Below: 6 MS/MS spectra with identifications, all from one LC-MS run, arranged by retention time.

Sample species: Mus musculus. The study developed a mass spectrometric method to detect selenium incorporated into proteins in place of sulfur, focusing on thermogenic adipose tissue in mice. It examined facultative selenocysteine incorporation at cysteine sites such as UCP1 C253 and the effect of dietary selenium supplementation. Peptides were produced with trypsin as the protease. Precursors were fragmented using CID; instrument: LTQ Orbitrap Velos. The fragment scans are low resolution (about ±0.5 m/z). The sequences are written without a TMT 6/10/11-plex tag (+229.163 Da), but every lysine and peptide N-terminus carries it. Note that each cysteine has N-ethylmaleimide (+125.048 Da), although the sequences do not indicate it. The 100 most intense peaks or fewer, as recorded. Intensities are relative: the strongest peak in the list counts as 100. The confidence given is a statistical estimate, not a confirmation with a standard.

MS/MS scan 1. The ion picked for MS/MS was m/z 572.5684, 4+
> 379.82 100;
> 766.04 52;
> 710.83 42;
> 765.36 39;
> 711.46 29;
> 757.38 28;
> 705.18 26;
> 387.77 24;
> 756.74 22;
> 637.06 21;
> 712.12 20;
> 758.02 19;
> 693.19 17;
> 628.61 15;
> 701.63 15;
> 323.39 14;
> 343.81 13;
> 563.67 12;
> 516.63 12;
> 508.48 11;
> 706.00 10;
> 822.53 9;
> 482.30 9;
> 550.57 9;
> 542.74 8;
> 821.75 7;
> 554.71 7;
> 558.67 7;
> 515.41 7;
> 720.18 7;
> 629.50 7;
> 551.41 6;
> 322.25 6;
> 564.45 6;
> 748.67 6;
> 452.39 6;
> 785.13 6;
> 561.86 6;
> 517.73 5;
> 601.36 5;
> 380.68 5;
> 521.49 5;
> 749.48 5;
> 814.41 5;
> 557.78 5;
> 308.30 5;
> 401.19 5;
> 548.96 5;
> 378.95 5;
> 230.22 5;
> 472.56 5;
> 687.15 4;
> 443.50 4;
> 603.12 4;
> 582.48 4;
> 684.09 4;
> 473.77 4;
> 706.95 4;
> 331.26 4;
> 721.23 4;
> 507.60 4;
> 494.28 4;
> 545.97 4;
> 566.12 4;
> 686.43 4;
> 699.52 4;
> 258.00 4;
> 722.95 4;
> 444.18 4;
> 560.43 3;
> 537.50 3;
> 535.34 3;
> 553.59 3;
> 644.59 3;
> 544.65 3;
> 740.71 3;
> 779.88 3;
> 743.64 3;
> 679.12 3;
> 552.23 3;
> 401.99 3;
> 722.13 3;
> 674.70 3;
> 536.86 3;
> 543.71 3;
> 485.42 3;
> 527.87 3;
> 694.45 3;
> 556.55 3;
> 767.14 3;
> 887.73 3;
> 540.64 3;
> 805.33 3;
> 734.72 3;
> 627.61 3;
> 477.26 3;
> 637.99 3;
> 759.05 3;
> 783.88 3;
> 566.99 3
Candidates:
#1 QREDQEQLQEEIKR, probability 0.99
Mods: only the fixed ones
Explained intensity: 33%
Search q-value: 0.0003
Fragment annotation: 323.39 = y3^2+ | 379.82 = b4^2+ | 387.77 = y4^2+ | 508.48 = b6^2+ | 516.63 = y6^2+ | 637.06 = y8^2+ | 701.63 = y9^2+ | 705.18 = b13^3+ | 757.38 = b10^2+ or y4-NH3 | 765.36 = y10^2+

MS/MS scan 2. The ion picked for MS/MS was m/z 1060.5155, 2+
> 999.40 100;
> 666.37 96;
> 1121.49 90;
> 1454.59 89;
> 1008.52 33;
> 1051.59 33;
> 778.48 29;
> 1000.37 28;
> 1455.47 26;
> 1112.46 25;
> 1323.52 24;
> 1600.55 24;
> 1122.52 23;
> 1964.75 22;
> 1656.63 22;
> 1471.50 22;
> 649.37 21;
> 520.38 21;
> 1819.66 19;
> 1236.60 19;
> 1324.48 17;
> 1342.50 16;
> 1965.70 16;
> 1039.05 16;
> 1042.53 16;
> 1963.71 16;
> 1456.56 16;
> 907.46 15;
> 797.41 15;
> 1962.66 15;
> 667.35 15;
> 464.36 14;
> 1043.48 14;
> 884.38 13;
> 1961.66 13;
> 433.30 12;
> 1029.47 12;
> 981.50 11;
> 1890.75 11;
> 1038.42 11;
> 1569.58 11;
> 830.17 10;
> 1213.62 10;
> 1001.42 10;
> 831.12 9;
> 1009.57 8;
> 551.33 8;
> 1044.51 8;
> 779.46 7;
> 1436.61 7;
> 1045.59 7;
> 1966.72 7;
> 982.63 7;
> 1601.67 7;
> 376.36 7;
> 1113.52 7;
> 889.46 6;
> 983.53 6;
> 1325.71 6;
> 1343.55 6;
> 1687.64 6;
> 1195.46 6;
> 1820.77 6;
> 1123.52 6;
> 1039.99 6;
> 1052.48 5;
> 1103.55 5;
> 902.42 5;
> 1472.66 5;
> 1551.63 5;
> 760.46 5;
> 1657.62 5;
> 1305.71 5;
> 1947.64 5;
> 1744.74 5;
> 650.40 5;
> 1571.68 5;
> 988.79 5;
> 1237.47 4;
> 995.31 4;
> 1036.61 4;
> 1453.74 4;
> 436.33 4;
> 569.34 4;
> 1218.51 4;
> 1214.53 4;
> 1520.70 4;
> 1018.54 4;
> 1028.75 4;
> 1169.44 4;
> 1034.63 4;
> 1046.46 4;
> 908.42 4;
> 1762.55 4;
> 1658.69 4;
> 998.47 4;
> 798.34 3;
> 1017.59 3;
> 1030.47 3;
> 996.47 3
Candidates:
#1 AYSDMSDLTEEESGK, probability 0.99
Mods: only the fixed ones
Explained intensity: 74%
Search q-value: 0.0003
Fragment annotation: 376.36 = y1 | 433.30 = y2 | 436.33 = a2 | 464.36 = b2 | 520.38 = y3 | 551.33 = b3 | 649.37 = y4 | 650.40 = y4 13C | 666.37 = b4 | 667.35 = b4 13C | 760.46 = y5-H2O | 778.48 = y5 | 797.41 = b5 | 798.34 = b5 13C | 884.38 = b6 | 889.46 = y6-H2O | 907.46 = y6 | 908.42 = y6 13C | 981.50 = b7-H2O | 982.63 = b7-H2O 13C | 999.40 = b7 | 1000.37 = b7 13C | 1008.52 = y7 | 1009.57 = y7 13C | 1051.59 = p-H2O^2+ | 1103.55 = y8-H2O | 1112.46 = b8 | 1113.52 = b8 13C | 1121.49 = y8 | 1122.52 = y8 13C | 1195.46 = b9-H2O | 1213.62 = b9 | 1214.53 = b9 13C | 1218.51 = y9-H2O | 1236.60 = y9 | 1237.47 = y9 13C | 1305.71 = y10-H2O | 1323.52 = y10 | 1342.50 = b10 | 1343.55 = b10 13C | 1436.61 = y11-H2O | 1453.74 = b11-H2O | 1454.59 = y11 | 1455.47 = y11 13C | 1471.50 = b11 | 1472.66 = b11 13C | 1551.63 = y12-H2O | 1569.58 = y12 | 1600.55 = b12 | 1601.67 = b12 13C | 1656.63 = y13 | 1657.62 = y13 13C | 1687.64 = b13 | 1744.74 = b14 | 1819.66 = y14 | 1820.77 = y14 13C

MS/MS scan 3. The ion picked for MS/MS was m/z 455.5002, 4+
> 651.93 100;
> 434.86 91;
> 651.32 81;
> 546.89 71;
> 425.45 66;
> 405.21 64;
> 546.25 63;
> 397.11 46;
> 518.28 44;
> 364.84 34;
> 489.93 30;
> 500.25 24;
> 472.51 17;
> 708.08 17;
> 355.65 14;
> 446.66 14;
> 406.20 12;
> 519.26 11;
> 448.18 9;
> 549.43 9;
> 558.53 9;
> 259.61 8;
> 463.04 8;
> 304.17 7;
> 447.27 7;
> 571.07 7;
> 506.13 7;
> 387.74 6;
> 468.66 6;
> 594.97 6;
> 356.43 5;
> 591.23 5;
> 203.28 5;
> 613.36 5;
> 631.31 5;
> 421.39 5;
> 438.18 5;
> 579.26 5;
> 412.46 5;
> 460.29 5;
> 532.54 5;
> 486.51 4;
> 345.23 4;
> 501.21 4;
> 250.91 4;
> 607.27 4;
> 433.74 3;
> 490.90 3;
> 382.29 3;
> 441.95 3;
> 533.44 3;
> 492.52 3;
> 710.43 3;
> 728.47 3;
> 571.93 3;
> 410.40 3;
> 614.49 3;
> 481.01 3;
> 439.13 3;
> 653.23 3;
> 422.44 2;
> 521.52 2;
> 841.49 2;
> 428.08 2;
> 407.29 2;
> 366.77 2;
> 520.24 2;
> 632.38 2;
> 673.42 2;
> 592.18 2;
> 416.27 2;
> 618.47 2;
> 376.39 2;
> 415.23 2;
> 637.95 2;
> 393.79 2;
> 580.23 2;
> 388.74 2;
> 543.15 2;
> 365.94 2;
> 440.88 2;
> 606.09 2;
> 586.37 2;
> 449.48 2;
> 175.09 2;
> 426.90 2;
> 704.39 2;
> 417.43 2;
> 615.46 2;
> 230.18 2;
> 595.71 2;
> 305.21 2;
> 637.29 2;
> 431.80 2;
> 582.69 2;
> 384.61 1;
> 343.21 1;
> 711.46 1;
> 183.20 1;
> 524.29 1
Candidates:
#1 DDMIHHLPLLTER, probability 0.99
Mods: only the fixed ones
Explained intensity: 56%
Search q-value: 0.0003
Fragment annotation: 259.61 = y4^2+ | 304.17 = y2 | 345.23 = b1 | 355.65 = y6-H2O^2+ | 364.84 = y6^2+ | 397.11 = b8^3+ | 405.21 = y3 | 406.20 = y3 13C | 434.86 = b9^3+ | 460.29 = b2 | 472.51 = b10^3+ | 489.93 = b6^2+ or y8^2+ | 500.25 = y4-H2O or b11-H2O^3+ | 518.28 = y4 | 519.26 = y4 13C | 546.25 = b7^2+ | 549.43 = y9-H2O^2+ or b12^3+ | 558.53 = y9^2+ | 591.23 = b3 | 592.18 = b3 13C | 631.31 = y5 | 632.38 = y5 13C | 651.32 = b9^2+ | 708.08 = b10^2+ | 728.47 = y6

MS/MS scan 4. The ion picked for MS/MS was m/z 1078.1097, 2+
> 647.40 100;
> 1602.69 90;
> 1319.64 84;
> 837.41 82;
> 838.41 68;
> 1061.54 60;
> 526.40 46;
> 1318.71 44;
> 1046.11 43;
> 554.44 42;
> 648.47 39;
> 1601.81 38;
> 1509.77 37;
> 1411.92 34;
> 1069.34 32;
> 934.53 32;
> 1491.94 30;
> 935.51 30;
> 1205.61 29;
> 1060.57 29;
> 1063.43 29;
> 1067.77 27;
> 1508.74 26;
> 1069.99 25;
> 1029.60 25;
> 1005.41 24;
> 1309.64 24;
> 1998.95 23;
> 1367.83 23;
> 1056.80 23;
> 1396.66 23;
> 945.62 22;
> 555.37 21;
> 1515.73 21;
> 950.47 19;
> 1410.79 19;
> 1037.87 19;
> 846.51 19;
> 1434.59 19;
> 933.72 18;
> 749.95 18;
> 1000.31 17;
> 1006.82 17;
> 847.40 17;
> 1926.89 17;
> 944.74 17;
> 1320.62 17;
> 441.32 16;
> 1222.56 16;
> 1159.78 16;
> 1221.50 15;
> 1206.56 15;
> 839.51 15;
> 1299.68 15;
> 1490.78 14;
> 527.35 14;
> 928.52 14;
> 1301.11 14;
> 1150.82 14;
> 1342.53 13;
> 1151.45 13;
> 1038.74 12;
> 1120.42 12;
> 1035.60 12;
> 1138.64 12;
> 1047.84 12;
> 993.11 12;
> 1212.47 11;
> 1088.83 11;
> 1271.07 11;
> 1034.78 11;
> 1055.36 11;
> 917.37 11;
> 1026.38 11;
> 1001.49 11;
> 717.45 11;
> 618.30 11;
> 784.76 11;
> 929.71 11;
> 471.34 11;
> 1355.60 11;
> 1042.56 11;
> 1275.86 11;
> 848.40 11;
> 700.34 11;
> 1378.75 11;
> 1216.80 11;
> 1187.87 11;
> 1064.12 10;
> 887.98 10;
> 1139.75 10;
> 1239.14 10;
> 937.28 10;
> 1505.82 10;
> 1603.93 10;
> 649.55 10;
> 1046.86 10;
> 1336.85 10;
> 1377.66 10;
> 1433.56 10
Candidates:
#1 GGPIPADLEAASSLPSSK, probability 0.99
Mods: only the fixed ones
Explained intensity: 33%
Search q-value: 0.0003
Fragment annotation: 441.32 = b3 | 526.40 = a4 | 554.44 = b4 | 555.37 = b4 13C | 647.40 = y4 | 648.47 = y4 13C | 717.45 = y12^2+ | 837.41 = b7 | 934.53 = y7 | 950.47 = b8 | 1005.41 = y8 | 1061.54 = b9-H2O | 1069.34 = p-H2O^2+ | 1205.61 = y10 | 1206.56 = y10 13C | 1221.50 = b11 | 1318.71 = y11 | 1377.66 = b13-H2O | 1490.78 = b14-H2O | 1508.74 = b14 | 1601.81 = y14

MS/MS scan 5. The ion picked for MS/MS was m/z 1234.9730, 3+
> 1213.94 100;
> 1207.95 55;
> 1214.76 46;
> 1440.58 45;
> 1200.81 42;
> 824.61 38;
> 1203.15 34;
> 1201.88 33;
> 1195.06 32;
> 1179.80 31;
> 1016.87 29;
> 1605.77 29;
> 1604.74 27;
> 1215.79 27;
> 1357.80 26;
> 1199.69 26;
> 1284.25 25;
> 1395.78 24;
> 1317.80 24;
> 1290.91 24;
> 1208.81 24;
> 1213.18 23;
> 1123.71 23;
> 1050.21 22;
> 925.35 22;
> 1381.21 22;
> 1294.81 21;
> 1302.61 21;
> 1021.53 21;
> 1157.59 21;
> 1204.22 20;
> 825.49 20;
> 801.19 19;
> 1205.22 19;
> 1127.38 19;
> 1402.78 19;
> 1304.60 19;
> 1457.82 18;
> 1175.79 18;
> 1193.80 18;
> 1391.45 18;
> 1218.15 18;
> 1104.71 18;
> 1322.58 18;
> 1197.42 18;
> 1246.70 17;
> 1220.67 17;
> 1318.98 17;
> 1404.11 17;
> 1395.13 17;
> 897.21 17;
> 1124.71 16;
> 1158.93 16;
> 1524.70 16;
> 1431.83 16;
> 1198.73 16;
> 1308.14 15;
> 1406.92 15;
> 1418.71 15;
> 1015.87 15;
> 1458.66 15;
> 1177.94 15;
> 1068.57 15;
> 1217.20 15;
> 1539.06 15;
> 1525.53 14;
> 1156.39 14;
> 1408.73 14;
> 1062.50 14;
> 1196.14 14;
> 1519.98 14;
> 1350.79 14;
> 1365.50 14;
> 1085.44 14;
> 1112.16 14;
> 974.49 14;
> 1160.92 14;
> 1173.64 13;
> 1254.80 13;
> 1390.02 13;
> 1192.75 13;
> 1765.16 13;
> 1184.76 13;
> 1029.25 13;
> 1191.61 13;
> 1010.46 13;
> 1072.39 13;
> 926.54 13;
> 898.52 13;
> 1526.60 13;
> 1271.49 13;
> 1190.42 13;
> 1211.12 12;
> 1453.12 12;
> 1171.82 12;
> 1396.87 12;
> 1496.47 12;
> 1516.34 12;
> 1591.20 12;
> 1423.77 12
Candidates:
#1 LYEFDLINGYFPTVNYTTM[+15.9949]IHTPENPVIR, probability 0.99
Mods: oxidation on M19
Explained intensity: 23%
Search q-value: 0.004
Fragment annotation: 824.61 = y7 | 825.49 = y7 13C | 925.35 = y8 | 926.54 = y8 13C | 1010.46 = b6 | 1050.21 = y18^2+ | 1062.50 = y9 | 1123.71 = b7 or y19^2+ | 1175.79 = y10 | 1290.91 = y22^2+ | 1294.81 = b9 | 1322.58 = y11 | 1390.02 = b21^2+ | 1423.77 = y12 | 1440.58 = b22^2+ | 1457.82 = b10 | 1458.66 = b10 13C | 1524.70 = y13 | 1525.53 = y13 13C | 1604.74 = b11 | 1605.77 = b11 13C | 1765.16 = b28^2+

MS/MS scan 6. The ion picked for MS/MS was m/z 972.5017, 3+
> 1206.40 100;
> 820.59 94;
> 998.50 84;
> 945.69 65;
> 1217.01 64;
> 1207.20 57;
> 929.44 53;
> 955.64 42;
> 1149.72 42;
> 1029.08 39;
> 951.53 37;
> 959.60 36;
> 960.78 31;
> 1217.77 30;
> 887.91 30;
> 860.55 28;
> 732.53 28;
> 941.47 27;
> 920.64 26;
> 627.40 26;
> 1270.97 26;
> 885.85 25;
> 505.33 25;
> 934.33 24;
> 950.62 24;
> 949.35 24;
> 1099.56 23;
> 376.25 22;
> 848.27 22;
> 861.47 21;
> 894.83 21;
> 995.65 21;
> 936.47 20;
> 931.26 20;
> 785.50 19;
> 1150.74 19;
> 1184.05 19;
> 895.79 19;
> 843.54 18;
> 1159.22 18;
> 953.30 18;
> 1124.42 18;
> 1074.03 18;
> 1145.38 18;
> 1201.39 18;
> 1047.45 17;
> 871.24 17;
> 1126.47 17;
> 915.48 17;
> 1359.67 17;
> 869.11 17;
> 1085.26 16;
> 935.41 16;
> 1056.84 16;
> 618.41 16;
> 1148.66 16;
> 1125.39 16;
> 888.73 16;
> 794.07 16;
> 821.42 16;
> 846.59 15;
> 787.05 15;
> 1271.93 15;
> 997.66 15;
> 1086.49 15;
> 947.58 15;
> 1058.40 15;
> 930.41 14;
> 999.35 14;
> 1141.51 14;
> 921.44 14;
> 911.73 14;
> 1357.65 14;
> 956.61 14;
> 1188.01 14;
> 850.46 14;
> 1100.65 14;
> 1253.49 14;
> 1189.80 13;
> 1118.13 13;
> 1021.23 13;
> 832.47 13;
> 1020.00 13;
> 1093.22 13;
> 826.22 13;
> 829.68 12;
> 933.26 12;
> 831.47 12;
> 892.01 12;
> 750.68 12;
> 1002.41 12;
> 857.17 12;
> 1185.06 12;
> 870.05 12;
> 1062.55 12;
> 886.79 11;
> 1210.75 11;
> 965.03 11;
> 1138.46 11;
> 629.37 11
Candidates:
#1 AQEACGPLEMDSALSVVQNLEK, probability 0.90
Mods: only the fixed ones
Explained intensity: 25%
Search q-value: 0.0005
Fragment annotation: 376.25 = y1 | 505.33 = y2 | 618.41 = y3 | 629.37 = b4 | 732.53 = y4 | 750.68 = b11^2+ | 794.07 = b12^2+ | 820.59 = b13-H2O^2+ | 829.68 = b13^2+ | 860.55 = y5 | 929.44 = b15^2+ | 953.30 = y15^2+ | 959.60 = y6 | 1149.72 = b19^2+ | 1206.40 = b20^2+ | 1253.49 = b9 | 1270.97 = b21^2+